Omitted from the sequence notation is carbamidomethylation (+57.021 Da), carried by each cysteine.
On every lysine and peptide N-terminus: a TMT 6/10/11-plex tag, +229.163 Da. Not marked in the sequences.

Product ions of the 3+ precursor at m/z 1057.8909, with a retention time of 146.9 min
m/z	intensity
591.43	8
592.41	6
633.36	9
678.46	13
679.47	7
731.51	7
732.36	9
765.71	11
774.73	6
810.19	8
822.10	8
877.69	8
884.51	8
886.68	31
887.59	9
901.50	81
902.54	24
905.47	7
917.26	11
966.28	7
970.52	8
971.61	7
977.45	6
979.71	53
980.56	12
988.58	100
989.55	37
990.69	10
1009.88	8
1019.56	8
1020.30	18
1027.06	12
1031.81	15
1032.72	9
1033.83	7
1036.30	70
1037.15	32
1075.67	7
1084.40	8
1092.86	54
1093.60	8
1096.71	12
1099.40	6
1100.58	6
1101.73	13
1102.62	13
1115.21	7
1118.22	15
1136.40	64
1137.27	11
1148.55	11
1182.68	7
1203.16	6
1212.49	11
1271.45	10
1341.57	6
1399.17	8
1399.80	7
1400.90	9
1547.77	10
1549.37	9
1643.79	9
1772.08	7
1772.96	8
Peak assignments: y6 = 901.50, y7 = 988.58, y8 = 1101.73, y10 = 1400.90, b3 = 591.43, b4 = 678.46, b7 = 1019.56, b14 = 1772.08, b14++ = 886.68, b15++ = 979.71, b16++ = 1036.30, b17++ = 1092.86, b18++ = 1136.40, y6-NH3 = 884.51, b14-H2O++ = 877.69, b16-H2O++ = 1027.06, b12++ or y11++ = 765.71, y7-H2O or b15-H2O++ = 970.52, b4 isotope = 679.47, y6 isotope = 902.54, y7 isotope = 989.55, b14 isotope = 1772.96
Interpretation: FTLSPEDQGPLDIEWLISPADNQK
Est. probability: 0.90
Mods: only the fixed ones
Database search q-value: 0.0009
Protein match: Coxsackievirus and adenovirus receptor (CXADR, P78310)
Position in protein: 43-66
Taxon: Homo sapiens
Neutral mass: 3170.651 Da

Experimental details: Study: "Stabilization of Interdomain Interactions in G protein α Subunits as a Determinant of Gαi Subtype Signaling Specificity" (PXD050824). The analysed material came from Homo sapiens. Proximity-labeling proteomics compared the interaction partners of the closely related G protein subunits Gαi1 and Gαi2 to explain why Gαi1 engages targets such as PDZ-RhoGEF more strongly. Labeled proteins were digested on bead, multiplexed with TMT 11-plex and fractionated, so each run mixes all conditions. The enzyme used for digestion was trypsin. Spectra from Orbitrap Fusion, fragmentation method CID. Fragment masses are of low resolution, good to about 0.5 m/z.